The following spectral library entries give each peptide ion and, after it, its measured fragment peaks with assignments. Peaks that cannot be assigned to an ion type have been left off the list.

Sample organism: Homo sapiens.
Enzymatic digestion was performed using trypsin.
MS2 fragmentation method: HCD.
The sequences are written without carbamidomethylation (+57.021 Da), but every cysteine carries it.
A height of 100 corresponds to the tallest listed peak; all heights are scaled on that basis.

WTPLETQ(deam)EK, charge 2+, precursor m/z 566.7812
129.103 / 27.3 = y1-H2O
147.113 / 14.0 = y1
159.092 / 30.1 = immonium W
258.145 / 20.7 = y2-H2O
260.140 / 21.5 = a2
276.156 / 17.3 = y2
288.135 / 18.0 = b2
340.188 / 17.8 = PLE internal
423.219 / 19.8 = y7++
506.248 / 30.6 = y4
570.278 / 13.0 = PLETQ(deam) internal
617.280 / 12.8 = y5-H2O
635.290 / 31.3 = y5
748.375 / 29.5 = y6
845.427 / 100.0 = y7
Probability: 99%